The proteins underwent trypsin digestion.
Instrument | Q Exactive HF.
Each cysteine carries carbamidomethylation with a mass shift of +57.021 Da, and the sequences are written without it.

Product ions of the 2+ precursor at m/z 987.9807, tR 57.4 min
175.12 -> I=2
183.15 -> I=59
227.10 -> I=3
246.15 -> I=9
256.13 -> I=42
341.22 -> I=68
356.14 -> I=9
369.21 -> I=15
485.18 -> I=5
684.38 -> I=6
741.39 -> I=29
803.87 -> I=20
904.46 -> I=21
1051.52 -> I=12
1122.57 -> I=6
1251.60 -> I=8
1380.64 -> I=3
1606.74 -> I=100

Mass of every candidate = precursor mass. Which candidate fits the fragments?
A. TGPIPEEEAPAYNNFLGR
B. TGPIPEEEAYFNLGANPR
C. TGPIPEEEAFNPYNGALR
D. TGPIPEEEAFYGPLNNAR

D, sequence TGPIPEEEAFYGPLNNAR.

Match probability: 99%
Explained peaks: 175.12 y1, 246.15 y2, 684.38 y6, 741.39 y7, 904.46 y8, 1051.52 y9, 1122.57 y10, 1251.60 y11, 1380.64 y12, 1606.74 y14, 803.87 y14++, 256.13 b3, 369.21 b4, 341.22 a4, 227.10 int. PE, 356.14 int. PEE, 485.18 int. PEEE